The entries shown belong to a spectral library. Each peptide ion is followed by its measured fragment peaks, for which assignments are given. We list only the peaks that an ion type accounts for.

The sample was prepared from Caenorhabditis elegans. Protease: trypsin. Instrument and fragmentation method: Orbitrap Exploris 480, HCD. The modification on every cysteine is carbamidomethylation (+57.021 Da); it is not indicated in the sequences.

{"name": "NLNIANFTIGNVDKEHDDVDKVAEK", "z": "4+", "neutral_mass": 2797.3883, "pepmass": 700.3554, "msms": [[120.0805,8,"imm(F)"],[129.1019,4,"y1-H2O"],[147.1122,4,"y1"],[186.0858,7,"internal AN"],[200.1383,100,"a2"],[211.1070,5,"b2-NH3"],[228.1330,51,"b2"],[234.1226,3,"internal NF-CO"],[262.1178,3,"internal NF"],[299.1698,7,"internal NIA"],[325.1497,3,"b3-NH3"],[333.1551,3,"internal ANF"],[342.1757,11,"b3"],[347.1897,7,"y3"],[446.2556,3,"y4"],[574.3502,5,"y5"],[706.8533,3,"y12(2+)"],[720.3540,5,"y19(3+)"],[758.3733,4,"y20(3+)"],[758.7021,9,"y20(3+)+i"],[764.3664,7,"y13(2+)"],[782.0529,14,"y21(3+)"],[788.4397,3,"y7"],[813.8969,3,"y14(2+)"],[814.3998,5,"y14(2+)+i"],[819.7493,5,"y22(3+)"],[857.7552,3,"y23(3+)"],[870.9212,4,"y15(2+)"],[871.4224,8,"b8-NH3"],[890.4333,3,"y16-H2O(2+)"],[890.9260,7,"y16-NH3(2+)"],[899.4329,31,"y16(2+)"],[903.4786,5,"y8"],[955.9727,19,"y17(2+)"],[1006.4966,21,"y18(2+)"],[1080.0316,11,"y19(2+)"],[1128.5411,4,"y20-NH3(2+)"],[1137.0497,11,"y20(2+)"],[1155.5677,4,"y10"],[1164.0583,4,"y21-NH3(2+)"],[1172.5743,14,"y21(2+)"],[1173.0684,24,"y21(2+)+i"]]}
Confidence in the match: high

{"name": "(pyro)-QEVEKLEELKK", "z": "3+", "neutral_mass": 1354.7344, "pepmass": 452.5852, "msms": [[129.1015,100,"y1-H2O"],[130.0856,13,"y1-NH3"],[147.1120,32,"y1"],[213.0875,24,"a2"],[275.2061,11,"y2"],[312.1537,12,"a3"],[340.1498,8,"b3"],[372.5610,9,"y9(3+)"],[388.2915,14,"y3"],[444.2814,29,"y7(2+)"],[446.5794,10,"precursor-H2O(3+)"],[499.7955,41,"y8-H2O(2+)"],[508.8001,40,"y8(2+)"],[517.3322,18,"y4"],[549.3310,11,"y9-H2O(2+)"],[558.3339,33,"y9(2+)"],[710.3666,12,"b6"],[759.4565,27,"y6"],[887.5547,10,"y7"]]}
Confidence in the match: high